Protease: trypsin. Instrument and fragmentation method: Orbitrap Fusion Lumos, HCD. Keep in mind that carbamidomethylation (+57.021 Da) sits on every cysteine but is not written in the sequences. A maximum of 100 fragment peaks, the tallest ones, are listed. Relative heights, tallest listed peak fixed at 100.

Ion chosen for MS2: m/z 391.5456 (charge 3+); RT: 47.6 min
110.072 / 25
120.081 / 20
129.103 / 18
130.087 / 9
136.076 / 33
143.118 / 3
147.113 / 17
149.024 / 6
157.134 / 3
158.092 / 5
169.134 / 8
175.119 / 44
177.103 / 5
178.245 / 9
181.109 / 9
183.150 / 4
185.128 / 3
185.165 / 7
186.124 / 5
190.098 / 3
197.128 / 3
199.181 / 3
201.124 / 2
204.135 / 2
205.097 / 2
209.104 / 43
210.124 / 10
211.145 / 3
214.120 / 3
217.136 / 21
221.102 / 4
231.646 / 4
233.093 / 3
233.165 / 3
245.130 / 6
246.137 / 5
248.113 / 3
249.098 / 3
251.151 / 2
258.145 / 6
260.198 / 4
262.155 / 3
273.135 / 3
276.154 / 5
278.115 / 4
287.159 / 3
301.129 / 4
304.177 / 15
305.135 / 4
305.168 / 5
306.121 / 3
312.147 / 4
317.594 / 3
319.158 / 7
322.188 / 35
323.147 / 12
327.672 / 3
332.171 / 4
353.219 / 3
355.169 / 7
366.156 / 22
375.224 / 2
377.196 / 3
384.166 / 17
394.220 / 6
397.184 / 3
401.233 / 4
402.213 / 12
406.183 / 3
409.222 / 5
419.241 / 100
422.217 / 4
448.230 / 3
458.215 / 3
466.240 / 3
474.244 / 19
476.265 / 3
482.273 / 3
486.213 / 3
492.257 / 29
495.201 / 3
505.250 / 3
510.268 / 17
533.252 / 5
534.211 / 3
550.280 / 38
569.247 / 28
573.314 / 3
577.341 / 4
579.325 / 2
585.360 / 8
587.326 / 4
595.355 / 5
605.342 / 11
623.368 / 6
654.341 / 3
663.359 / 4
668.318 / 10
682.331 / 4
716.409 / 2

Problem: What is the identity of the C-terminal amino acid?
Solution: The residue is arginine (R).

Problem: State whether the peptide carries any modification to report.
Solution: Nope.

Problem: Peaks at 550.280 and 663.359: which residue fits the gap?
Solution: A difference of 113.079 is observed; it matches leucine or isoleucine (L/I), residue mass 113.084.

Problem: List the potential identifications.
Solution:
1. HAISTIMPFR 0.99

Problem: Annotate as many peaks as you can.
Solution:
mz,ion
110.07,Imm-H
120.08,Imm-F
157.13,internal AI-CO
158.09,y1-NH3
175.12,y1
181.11,a2
185.13,internal AI
201.12,internal IS
209.10,b2
210.12,y3²⁺
217.14,internal IM-CO
245.13,internal IM
304.18,b3-H2O
322.19,b3
401.23,y3-H2O
402.21,y3-NH3
409.22,b4
419.24,y3
482.27,a5
492.26,b5-H2O
510.27,b5
533.25,y4-NH3
550.28,y4
605.34,b6-H2O
663.36,y5

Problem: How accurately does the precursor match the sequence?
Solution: Since the calculated m/z is 391.5463, the error works out to -1.9 ppm.

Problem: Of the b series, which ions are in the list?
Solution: b2, b3, b4 and b5.